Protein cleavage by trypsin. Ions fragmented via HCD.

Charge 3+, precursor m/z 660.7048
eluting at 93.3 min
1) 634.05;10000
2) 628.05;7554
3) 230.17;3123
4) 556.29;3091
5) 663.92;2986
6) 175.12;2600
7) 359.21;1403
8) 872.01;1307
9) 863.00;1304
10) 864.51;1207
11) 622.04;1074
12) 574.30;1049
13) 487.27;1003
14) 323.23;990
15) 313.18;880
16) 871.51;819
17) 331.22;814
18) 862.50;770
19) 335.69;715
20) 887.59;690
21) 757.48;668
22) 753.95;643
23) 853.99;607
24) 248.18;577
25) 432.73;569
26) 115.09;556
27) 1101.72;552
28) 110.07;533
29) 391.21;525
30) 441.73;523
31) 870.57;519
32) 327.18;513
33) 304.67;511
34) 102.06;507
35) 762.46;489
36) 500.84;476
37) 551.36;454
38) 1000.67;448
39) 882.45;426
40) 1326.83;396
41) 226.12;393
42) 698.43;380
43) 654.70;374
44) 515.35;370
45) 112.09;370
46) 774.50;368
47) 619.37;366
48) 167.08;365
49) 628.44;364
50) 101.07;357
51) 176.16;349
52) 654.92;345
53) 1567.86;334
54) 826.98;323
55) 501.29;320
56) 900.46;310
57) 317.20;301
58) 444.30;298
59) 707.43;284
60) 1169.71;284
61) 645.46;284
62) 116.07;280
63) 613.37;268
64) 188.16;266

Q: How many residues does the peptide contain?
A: A total of 12 residues.

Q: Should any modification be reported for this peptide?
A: Yes, it has a TMT 6/10/11-plex tag on the N-terminus, phosphorylation on S3 and a TMT 6/10/11-plex tag on K11.

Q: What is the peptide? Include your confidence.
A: [TMT6plex]-EQS[Phospho]PQTLLELK[TMT6plex]R
Confidence in the match: 0.99

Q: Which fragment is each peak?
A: {"y1 +R": 175.12, "y3 +LK[TMT6plex]": 645.46, "y3^2": 323.23, "y4 +E": 774.50, "y5 +L": 887.59, "y5^2": 444.30, "y6 +L": 1000.67, "y6^2": 500.84, "y7 +T": 1101.72, "y7^2": 551.36, "y9 +PQ": 1326.83, "y9^2": 663.92, "b1 +[TMT6plex]-E": 359.21, "b2 +Q": 487.27, "y2-17": 515.35, "y3-17": 628.44, "y4-17": 757.48, "y5-17": 870.57, "y9-18^2": 654.92, "y10-98^2": 698.43, "y11-98^2": 762.46, "b3-98": 556.29, "b6-98": 882.45, "a1": 331.22, "prec-98^3": 628.05, "prec-18^3": 654.70, "internal PQ": 226.12, "Q immonium": 101.07, "E immonium": 102.06, "R-17 immonium": 112.09, "whole tag": 230.17}

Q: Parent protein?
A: Protein phosphatase 1 regulatory inhibitor subunit 16B (Ppp1r16b, Q8VHQ3), residues 475 to 486.